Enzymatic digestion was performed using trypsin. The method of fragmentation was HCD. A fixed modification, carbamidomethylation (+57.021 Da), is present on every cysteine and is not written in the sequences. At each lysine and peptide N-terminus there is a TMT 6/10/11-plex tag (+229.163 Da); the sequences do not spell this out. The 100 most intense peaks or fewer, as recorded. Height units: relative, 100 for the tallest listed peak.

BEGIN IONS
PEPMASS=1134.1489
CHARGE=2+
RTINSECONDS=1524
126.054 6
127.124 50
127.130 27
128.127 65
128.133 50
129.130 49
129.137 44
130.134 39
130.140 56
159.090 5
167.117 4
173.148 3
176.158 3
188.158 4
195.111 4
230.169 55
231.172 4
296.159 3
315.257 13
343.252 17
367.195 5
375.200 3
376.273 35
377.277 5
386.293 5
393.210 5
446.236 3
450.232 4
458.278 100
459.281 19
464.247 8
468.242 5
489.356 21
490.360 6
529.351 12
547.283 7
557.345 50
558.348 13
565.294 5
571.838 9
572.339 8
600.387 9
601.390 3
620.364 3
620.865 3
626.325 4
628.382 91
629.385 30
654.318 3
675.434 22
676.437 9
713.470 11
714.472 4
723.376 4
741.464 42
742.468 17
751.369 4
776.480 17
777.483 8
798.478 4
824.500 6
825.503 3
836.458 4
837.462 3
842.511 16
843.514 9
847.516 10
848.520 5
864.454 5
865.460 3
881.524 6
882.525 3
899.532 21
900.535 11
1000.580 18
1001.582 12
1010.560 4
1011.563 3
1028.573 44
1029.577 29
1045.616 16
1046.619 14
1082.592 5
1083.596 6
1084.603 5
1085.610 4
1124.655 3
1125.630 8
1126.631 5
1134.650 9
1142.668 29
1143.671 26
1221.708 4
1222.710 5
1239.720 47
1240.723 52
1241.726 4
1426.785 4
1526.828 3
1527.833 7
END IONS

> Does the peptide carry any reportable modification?
None to report.

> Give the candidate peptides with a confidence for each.
LDVAITGEPPPTATWLK [confident, 99%]

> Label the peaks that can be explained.
127.12 tag reporter, 127.13 tag reporter, 128.13 tag reporter, 128.13 tag reporter, 129.13 tag reporter, 129.14 tag reporter, 130.13 tag reporter, 130.14 tag reporter, 159.09 imm(W), 167.12 int PP-CO, 195.11 int PP, 230.17 intact tag, 231.17 intact tag 13C, 296.16 int PPT, 315.26 a1, 343.25 b1, 367.20 int PPTA, 376.27 y1, 377.28 y1 13C, 393.21 int PPPT, 458.28 b2, 459.28 b2 13C, 464.25 int PPPTA, 468.24 int PPTAT, 489.36 y2, 490.36 y2 13C, 529.35 a3, 557.35 b3, 558.35 b3 13C, 565.29 int PPPTAT, 571.84 y8²⁺, 572.34 y8²⁺ 13C, 600.39 a4, 601.39 a4 13C, 620.36 y9²⁺, 620.87 y9²⁺ 13C, 628.38 b4, 629.39 b4 13C, 654.32 int PPTATW, 675.43 y3, 676.44 y3 13C, 713.47 a5, 714.47 a5 13C, 741.46 b5, 742.47 b5 13C, 776.48 y4, 777.48 y4 13C, 824.50 b6-H2O, 825.50 b6-H2O 13C, 842.51 b6, 843.51 b6 13C, 847.52 y5, 848.52 y5 13C, 881.52 b7-H2O, 882.53 b7-H2O 13C, 899.53 b7, 900.54 b7 13C, 1000.58 a8, 1001.58 a8 13C, 1010.56 b8-H2O, 1011.56 b8-H2O 13C, 1028.57 b8, 1029.58 b8 13C, 1045.62 y7, 1046.62 y7 13C, 1124.66 y8-H2O, 1125.63 b9, 1126.63 b9 13C, 1142.67 y8, 1143.67 y8 13C, 1221.71 y9-H2O, 1222.71 y9-H2O 13C, 1239.72 y9, 1240.72 y9 13C, 1241.73 y9 13C2, 1526.83 y12

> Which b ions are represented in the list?
b1, b2, b3, b4, b5, b6, b7, b8 and b9.

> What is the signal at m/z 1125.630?
m/z 1125.630 = b9; the first 9 residues (LDVAITGEP), charge 1+.

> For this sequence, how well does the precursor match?
The deviation from the calculated m/z of 1134.1562 is -6.4 ppm.

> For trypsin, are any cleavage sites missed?
There are none.